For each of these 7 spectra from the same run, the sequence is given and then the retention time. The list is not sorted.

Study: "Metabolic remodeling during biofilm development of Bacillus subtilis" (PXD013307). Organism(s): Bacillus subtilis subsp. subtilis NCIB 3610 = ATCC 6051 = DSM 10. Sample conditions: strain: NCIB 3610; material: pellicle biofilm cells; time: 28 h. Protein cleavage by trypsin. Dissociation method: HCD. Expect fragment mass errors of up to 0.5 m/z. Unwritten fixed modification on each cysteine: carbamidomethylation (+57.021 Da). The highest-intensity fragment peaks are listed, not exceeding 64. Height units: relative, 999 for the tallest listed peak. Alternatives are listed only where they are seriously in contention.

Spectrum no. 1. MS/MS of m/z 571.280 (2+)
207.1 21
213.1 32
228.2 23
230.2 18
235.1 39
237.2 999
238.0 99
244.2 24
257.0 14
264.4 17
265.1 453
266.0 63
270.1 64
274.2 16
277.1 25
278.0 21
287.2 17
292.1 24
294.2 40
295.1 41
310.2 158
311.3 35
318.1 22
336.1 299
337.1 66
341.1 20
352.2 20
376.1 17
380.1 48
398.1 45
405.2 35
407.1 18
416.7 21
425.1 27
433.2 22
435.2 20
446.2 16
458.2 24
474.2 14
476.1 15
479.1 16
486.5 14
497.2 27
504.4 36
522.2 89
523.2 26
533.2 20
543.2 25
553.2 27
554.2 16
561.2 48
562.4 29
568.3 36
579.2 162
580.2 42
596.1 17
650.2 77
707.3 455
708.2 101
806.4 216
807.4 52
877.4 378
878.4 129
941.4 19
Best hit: TYAVGAGPDYK - high
Identified fragments:
a2 237.2
y7 707.3
b2 265.1
y9 877.4
b3 336.1
y8 806.4
y5 579.2
y2 310.2
y9 isotope 878.4
y7 isotope 708.2
y4 522.2
y6 650.2
y8 isotope 807.4
y5-18 561.2
y5 isotope 580.2
y3 425.1
y4 isotope 523.2
y2-18 292.1
b3-18 318.1
Eluted at 24.8 min

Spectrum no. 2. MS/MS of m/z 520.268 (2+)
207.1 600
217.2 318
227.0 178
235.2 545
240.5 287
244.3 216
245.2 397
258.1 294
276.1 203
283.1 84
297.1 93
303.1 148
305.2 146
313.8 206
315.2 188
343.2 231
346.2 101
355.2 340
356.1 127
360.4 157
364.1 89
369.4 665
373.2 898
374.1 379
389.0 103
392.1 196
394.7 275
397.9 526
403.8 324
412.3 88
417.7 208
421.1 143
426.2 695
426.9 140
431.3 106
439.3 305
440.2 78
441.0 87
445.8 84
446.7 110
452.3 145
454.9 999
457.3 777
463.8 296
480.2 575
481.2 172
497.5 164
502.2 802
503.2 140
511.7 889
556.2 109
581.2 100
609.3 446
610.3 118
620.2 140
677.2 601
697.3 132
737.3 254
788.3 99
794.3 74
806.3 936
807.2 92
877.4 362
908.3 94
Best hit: RSVHEQGGGI - high
Identified fragments:
b9^2 454.9
prec-18^2 511.7
b6^2 369.4
b4 480.2
b7^2 397.9
b5 609.3
b6 737.3
b3 343.2
b2 244.3
a3 315.2
b2-17 227.0
b4 isotope 481.2
y4 303.1
a4 452.3
y7 697.3
b5 isotope 610.3
y5 431.3
b9 908.3
b7 794.3
Eluted at 17.4 min

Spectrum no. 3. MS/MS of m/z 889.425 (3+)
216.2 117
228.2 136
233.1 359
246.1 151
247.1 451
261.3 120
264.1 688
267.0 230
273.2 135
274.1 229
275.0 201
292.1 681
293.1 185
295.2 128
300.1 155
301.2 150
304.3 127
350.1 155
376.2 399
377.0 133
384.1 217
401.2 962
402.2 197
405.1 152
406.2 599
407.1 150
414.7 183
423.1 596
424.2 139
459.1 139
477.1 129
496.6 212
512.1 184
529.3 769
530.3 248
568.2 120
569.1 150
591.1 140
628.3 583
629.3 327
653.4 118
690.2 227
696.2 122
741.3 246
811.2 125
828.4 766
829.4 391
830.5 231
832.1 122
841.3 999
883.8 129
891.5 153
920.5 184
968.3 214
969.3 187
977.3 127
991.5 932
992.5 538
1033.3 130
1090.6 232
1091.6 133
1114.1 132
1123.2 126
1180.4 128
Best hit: QYMYQNGTPYDTNVYSIVKPRE - high
Identified fragments:
y14^2 841.3
y3 401.2
y8 991.5
y4 529.3
y7 828.4
a2 264.1
b2 292.1
b3 423.1
y5 628.3
y8 isotope 992.5
y7 isotope 829.4
y4 isotope 530.3
y6 741.3
y9 1090.6
b2-18 274.1
y3-17 384.1
y3 isotope 402.2
y7^2 or b6^2 414.7
y15^2 891.5
b3-18 405.1
b4-17 569.1
b3 isotope 424.2
y9 isotope 1091.6
y2 304.3
b6-17 811.2
b5-18 696.2
b4-18 568.2
y11^2 653.4
Eluted at 41.7 min

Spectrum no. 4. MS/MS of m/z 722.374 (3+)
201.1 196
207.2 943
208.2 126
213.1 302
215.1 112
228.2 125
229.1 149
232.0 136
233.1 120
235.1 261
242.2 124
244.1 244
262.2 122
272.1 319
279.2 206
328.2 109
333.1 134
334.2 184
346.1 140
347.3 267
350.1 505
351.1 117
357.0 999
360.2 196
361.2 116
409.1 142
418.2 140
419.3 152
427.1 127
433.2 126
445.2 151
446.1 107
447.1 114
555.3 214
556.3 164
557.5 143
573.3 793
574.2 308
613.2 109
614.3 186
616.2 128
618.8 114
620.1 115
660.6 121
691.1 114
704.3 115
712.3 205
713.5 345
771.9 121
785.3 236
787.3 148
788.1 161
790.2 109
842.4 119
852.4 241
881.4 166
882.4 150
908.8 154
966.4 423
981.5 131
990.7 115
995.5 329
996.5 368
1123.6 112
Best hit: AYDLESYTVKPLPDPETVK - high
Identified fragments:
a2 207.2
y5 573.3
b3 350.1
y17^2 966.4
y9 995.5
y5 isotope 574.2
y3 347.3
b2 235.1
y15^2 852.4
y7 785.3
y5-18 555.3
y8-17 881.4
b4-18 445.2
y2-17 229.1
b3 isotope 351.1
b12^2 691.1
y10 1123.6
Eluted at 42.3 min

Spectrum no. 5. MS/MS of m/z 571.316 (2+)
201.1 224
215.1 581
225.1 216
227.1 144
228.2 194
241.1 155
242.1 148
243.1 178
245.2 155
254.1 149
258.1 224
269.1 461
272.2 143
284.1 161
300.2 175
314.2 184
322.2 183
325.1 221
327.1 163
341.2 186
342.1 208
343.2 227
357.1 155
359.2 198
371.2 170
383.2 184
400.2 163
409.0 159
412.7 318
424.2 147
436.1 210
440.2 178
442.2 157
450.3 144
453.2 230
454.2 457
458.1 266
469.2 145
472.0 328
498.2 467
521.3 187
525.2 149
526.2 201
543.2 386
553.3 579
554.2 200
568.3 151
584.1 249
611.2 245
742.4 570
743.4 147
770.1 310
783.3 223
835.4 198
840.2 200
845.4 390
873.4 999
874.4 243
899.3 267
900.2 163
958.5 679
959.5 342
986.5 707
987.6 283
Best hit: RLIDIMMIH - high
Identified fragments:
b7 873.4
b8 986.5
b6 742.4
b4 498.2
y2 269.1
b8 isotope 987.6
b7 isotope 874.4
b3 383.2
y3 400.2
b6 isotope 743.4
Eluted at 46.5 min

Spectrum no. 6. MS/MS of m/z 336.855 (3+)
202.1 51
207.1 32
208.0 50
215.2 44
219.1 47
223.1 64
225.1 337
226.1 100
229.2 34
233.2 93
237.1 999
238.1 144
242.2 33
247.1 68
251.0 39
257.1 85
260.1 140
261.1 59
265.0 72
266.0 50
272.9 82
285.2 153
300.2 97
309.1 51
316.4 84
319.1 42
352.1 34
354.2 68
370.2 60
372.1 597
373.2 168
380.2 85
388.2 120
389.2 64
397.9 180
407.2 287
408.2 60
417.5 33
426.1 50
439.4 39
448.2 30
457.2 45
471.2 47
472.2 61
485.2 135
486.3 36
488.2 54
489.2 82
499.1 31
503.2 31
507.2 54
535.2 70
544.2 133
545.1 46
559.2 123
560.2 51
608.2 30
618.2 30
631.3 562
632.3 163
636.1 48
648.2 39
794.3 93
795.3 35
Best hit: LTYSHFLK - high
Identified fragments:
y5 631.3
y3 407.2
y6^2 397.9
y5 isotope 632.3
y2 260.1
y4 544.2
y6 794.3
b4^2 233.2
y5^2 316.4
y4^2 272.9
y3 isotope 408.2
y4 isotope 545.1
b2 215.2
y6 isotope 795.3
y7^2 448.2
Eluted at 30.4 min

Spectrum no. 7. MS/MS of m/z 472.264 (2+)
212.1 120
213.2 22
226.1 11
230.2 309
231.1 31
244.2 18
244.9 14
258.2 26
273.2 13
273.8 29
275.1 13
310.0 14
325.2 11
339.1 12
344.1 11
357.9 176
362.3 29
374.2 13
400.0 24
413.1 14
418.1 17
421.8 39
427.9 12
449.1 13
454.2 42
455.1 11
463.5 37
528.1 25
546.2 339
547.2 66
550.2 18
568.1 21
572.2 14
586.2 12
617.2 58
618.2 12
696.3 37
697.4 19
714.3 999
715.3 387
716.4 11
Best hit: TKPAPSSQK - high
Identified fragments:
y7 714.3
y7 isotope 715.3
y5 546.2
b2 230.2
y7^2 357.9
b2-18 212.1
y5 isotope 547.2
y6 617.2
y8^2 421.8
y7-18 696.3
y5^2 273.8
y3 362.3
y2-17 258.2
y5-18 528.1
y6 isotope 618.2
Eluted at 13.6 min